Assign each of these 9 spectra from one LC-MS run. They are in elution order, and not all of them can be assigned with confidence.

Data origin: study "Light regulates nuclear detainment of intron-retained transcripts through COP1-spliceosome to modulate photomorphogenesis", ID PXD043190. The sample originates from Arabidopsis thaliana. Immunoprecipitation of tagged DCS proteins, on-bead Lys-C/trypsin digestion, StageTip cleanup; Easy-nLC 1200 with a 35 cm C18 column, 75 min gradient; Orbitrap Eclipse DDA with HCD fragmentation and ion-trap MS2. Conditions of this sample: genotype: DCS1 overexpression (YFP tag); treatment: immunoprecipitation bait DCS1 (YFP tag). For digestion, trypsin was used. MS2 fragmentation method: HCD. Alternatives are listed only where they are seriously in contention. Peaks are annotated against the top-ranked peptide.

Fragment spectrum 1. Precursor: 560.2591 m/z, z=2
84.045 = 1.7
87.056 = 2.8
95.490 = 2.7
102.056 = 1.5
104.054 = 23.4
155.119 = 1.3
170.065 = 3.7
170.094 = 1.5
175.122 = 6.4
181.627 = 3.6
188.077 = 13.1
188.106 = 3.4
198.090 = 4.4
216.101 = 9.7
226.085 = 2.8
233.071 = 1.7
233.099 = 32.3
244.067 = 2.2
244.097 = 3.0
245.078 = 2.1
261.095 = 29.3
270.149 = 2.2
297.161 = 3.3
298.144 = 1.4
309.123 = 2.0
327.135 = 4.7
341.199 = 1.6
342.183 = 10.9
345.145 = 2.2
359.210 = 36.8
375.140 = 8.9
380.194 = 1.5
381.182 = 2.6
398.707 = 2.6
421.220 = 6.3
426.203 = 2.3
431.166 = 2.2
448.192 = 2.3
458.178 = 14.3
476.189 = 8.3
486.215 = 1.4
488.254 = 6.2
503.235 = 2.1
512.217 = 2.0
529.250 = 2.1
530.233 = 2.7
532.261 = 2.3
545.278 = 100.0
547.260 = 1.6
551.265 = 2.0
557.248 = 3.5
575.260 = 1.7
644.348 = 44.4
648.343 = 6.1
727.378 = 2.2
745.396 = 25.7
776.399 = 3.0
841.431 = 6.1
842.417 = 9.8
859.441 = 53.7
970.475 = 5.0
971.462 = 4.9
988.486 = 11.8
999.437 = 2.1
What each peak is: y5 (545.278); y8 (859.441); y6 (644.348); y3 (359.210); a2 (233.099); b2 (261.095); y7 (745.396); imm M (104.054); b4-H2O (458.178); y9 (988.486); y3-NH3 (342.183); y8-NH3 (842.417); int. NT (216.101); b3 (375.140); b4 (476.189); y1 (175.122); y8-H2O²⁺ (421.220); y4 (488.254); y8-H2O (841.431); y9-H2O (970.475); y9-NH3 (971.462); int. ENT-H2O (327.135); int. NT-H2O (198.090); b5-H2O (557.248); int. NT-CO (188.106); int. EN (244.097); int. EN-H2O (226.085); imm N (87.056); a4 (448.192); int. ENT (345.145); parent-H2O²⁺ (551.265); imm E-H2O (84.045); b5 (575.260); y3-H2O (341.199); a5 (547.260); imm E (102.056)
Call: MENTVGEPSR (0.99)

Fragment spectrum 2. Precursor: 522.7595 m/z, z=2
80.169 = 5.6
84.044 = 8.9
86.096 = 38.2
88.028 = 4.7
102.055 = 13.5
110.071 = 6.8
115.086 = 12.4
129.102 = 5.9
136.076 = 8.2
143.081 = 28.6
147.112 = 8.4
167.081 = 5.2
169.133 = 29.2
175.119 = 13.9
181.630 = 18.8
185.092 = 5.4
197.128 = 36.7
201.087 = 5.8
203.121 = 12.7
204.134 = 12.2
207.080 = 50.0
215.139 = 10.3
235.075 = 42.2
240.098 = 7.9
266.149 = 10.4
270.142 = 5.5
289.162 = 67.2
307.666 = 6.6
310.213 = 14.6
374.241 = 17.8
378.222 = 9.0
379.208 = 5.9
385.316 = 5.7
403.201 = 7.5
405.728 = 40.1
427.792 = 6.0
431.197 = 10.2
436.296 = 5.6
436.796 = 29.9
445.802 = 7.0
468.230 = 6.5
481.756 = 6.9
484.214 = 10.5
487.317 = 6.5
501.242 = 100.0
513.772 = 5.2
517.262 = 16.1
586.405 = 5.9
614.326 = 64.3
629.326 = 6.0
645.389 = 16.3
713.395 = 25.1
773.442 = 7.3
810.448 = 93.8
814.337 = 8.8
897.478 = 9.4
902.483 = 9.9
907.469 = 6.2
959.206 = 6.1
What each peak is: y4 (501.242); y7 (810.448); y2 (289.162); y5 (614.326); a2 (207.080); b2 (235.075); y7²⁺ (405.728); imm L/I (86.096); int. PV (197.128); int. PV-CO (169.133); y6 (713.395); int. PVL (310.213); y1 (175.119); y4-NH3 (484.214); b4 (431.197); y8 (897.478); a4 (403.201); y5²⁺ (307.666); int. SP (185.092); int. SP-H2O (167.081)
Call: M(ox)SPVLPDNR (0.99)

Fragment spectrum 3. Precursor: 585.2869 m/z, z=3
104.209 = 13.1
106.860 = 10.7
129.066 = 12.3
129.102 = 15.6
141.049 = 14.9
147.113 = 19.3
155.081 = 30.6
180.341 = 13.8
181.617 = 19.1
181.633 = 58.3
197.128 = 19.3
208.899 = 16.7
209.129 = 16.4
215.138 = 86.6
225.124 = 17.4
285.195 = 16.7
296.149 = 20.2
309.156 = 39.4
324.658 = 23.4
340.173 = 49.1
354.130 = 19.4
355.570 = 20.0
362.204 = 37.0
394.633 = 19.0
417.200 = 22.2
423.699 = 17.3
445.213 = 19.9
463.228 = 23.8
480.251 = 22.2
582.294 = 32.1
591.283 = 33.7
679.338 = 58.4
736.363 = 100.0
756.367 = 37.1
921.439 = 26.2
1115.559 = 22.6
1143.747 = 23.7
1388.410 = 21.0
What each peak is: y7 (736.363); a2 (215.138); y6 (679.338); y6²⁺ (340.173); int. PGPG (309.156); y16²⁺ (756.367); y3 (362.204); y5 (582.294); int. PG (155.081); y9 (921.439); int. PGPGPG (463.228); y1 (147.113); b2-H2O (225.124); y1-H2O (129.102)
Call: ELPGPGPGQGQGPGYTNK (0.90)

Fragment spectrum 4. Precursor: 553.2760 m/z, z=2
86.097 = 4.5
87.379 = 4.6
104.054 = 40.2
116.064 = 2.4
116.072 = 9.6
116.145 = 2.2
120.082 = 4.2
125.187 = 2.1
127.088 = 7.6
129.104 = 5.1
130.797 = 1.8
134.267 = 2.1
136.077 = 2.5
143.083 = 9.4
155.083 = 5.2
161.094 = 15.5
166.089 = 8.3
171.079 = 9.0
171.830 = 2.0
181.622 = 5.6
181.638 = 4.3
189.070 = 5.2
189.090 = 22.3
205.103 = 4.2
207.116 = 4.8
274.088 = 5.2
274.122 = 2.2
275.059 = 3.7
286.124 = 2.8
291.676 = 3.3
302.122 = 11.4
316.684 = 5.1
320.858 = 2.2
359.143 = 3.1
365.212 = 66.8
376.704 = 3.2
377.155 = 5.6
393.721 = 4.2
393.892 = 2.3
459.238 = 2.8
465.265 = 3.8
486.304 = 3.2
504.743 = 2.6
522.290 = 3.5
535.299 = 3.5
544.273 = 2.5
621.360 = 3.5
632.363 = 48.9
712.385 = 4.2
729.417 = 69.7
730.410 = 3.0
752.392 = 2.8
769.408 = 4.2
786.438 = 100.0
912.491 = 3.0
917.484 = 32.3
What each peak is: y7 (786.438); y6 (729.417); y6²⁺ (365.212); y5 (632.363); imm M (104.054); y8 (917.484); b2 (189.090); a2 (161.094); b3-H2O (302.122); b2-H2O (171.079); y1 (166.089); int. GP-CO (127.088); b4 (377.155); int. GP (155.083); int. MG (189.070); y5²⁺ (316.684); y6-NH3 (712.385); y7²⁺ (393.721); y7-NH3 (769.408); imm F (120.082); int. PPNR (465.265); y4 (535.299); b4-H2O (359.143); y8²⁺ (459.238); int. MGP (286.124); parent-H2O²⁺ (544.273)
Call: STMGPPNRVF (0.99)

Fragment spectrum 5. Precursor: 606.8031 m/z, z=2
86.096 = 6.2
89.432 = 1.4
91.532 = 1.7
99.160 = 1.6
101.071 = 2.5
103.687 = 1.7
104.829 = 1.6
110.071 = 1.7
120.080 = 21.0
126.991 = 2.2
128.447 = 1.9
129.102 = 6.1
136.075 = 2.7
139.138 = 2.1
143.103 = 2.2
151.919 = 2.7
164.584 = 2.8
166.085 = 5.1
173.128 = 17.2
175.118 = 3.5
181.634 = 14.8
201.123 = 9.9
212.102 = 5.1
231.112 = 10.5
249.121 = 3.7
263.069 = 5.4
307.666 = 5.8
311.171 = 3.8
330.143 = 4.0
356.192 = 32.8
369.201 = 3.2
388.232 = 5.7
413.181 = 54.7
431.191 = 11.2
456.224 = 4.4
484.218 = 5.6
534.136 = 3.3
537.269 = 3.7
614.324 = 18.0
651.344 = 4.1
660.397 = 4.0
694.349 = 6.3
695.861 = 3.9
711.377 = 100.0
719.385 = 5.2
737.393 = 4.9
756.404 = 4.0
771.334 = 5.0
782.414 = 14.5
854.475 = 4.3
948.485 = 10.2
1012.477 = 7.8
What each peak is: y6 (711.377); b4-H2O (413.181); y6²⁺ (356.192); imm F (120.080); y5 (614.324); y7 (782.414); b4 (431.191); int. FT-H2O (231.112); y6-NH3 (694.349); y5²⁺ (307.666); y3 (388.232); b5-H2O (484.218); b3 (330.143); int. FT (249.121); int. PPENV (537.269); y1 (175.118); imm Q (101.071)
Call: (pyro)-QAFTAPPENVR (0.99)

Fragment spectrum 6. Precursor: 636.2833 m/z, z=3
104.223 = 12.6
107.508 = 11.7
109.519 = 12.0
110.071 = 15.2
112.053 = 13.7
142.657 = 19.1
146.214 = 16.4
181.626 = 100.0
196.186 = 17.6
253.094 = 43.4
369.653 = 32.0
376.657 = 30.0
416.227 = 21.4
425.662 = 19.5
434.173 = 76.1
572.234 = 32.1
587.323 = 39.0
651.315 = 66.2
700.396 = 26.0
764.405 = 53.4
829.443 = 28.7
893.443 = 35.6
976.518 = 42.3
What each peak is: b7²⁺ (434.173); y5 (651.315); y6 (764.405); b2 (253.094); y8-CH4SO (976.518); y7 (893.443); b9²⁺ (572.234); b6²⁺ (369.653); y7-CH4SO (829.443); b7-NH3²⁺ (425.662); imm H (110.071)
Call: DHSFHNEFEISEM(ox)LR (0.90)

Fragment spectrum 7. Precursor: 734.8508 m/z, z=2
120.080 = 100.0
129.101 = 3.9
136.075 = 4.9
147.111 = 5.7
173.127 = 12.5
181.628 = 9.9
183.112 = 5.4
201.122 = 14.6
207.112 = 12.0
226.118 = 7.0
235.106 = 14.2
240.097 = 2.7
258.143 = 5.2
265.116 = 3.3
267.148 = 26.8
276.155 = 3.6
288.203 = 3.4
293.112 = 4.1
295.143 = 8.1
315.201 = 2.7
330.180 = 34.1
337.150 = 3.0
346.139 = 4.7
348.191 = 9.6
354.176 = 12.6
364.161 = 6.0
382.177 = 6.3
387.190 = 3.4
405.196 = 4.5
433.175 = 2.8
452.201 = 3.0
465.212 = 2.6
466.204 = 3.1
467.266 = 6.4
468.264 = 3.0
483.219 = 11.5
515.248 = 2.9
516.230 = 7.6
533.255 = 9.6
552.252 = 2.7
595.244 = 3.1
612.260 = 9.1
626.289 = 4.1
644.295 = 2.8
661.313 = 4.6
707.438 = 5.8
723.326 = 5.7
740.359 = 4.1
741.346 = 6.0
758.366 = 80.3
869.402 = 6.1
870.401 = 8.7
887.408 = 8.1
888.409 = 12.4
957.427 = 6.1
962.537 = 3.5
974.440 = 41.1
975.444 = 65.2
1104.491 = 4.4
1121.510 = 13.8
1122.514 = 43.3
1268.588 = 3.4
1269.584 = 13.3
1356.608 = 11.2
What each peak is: imm F (120.080); y6 (758.366); y8 (974.440); b3-H2O (330.180); int. FF-CO (267.148); b2 (201.122); int. SF (235.106); y9 (1121.510); int. PQQ (354.176); a2 (173.127); int. SF-CO (207.112); int. EPQQ (483.219); b3 (348.191); y4 (533.255); int. PQQEE (612.260); y7 (887.408); int. FF (295.143); y4-NH3 (516.230); int. PQ (226.118); int. SFF (382.177); y7-H2O (869.402); y6-NH3 (741.346); y1 (147.111); b2-H2O (183.112); y2-H2O (258.143); y5 (661.313); y3 (405.196); y9-NH3 (1104.491); y6-H2O (740.359); y1-H2O (129.101); y2 (276.155); y3-H2O (387.190); y4-H2O (515.248); y9-H2O²⁺ (552.252)
Call: LSFFSEPQQEEK (0.99)

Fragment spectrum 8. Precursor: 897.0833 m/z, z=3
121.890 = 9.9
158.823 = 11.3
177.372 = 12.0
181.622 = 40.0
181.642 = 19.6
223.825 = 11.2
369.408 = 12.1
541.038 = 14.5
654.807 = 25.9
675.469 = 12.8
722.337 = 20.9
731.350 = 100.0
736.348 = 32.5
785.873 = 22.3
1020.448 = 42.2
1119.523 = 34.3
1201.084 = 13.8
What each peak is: y6 (731.350); y9 (1020.448); y10 (1119.523); b13²⁺ (736.348); b12²⁺ (654.807); b14²⁺ (785.873)
Call: KEEAIEHLGADDYVVSSDPAEMQR (0.60)

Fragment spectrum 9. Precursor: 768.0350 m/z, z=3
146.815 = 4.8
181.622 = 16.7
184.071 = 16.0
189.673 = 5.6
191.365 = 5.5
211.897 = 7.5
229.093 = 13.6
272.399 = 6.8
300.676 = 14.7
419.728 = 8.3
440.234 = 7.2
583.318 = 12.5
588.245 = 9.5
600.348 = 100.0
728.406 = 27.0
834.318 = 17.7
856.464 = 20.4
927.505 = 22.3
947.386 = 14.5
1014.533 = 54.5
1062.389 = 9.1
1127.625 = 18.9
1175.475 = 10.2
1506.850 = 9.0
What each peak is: y5 (600.348); y9 (1014.533); y6 (728.406); y8 (927.505); y7 (856.464); y10 (1127.625); y5²⁺ (300.676); b8 (947.386); b2 (229.093); y5-NH3 (583.318); b10 (1175.475); b5 (588.245); b9 (1062.389); y7-H2O²⁺ (419.728)
Call: NNPDFTEEDLLSAQQPSIQR (0.99)